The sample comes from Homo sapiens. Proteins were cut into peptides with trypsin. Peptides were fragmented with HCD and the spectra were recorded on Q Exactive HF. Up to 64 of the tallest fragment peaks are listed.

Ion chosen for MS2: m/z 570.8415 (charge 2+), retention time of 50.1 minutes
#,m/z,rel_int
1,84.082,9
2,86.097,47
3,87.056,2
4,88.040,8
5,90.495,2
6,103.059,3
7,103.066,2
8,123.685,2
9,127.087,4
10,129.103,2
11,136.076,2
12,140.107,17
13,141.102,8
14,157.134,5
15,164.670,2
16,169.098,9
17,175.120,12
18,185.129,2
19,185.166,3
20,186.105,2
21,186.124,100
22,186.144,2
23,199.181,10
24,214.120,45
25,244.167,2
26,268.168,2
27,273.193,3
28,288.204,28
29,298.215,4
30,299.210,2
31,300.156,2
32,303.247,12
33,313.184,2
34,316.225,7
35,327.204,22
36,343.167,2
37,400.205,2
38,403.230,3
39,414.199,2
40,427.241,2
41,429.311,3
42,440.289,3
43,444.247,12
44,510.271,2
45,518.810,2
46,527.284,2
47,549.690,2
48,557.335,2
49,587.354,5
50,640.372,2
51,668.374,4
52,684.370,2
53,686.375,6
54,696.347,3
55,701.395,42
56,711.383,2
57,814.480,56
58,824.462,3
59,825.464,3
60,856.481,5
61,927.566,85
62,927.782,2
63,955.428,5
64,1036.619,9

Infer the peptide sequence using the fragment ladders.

Precursor record: m/z 570.8415 | charge 2+ | neutral mass 1139.668 Da.

y series, C-terminal end first, starting from the mass of water plus a proton (19.018):
y1 175.120: +156.102 = R
y2 288.204: +113.084 = L/I
y3 403.230: +115.026 = D
y ion 587.354: +184.124 = a gap consistent with A + L/I
y ion 701.395: +114.041 = N
y ion 814.480: +113.085 = L/I
y ion 927.566: +113.086 = L/I
Spacing between the final y ion and MH+: 213.11 = a gap consistent with G + R, or N + V

b series, N-terminal residue first, counted from a proton (1.007):
b2 214.120: +213.113 = a gap consistent with G + R, or N + V
b3 327.204: +113.084 = L/I
b4 440.289: +113.085 = L/I

Reading, N- to C-terminus: [gap 213.113]LLN[gap 184.124]DLR (unresolved stretches are given as masses). Mass does not tell L from I, so L stands for either.

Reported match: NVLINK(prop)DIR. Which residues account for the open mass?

The gap of 213.113 is NV, calculated 213.111.
The gap of 184.124 is K(prop), calculated 184.121.
Calculated mass 1139.666 Da; observed 1139.668 Da.

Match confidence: 0.90
Fragment assignments:
- y1, 175.120
- y2, 288.204
- y3, 403.230
- y4, 587.354
- y5, 701.395
- y6, 814.480
- y7, 927.566
- b2, 214.120
- b3, 327.204
- b4, 440.289
- b7 2+, 427.241
- y5-NH3, 684.370
- a1, 87.056
- a2, 186.124
- a3, 299.210
- int. K(prop)D, 300.156
- int. NK(prop)D, 414.199
- int. INK(prop)D, 527.284
- imm L/I, 86.097
- imm D, 88.040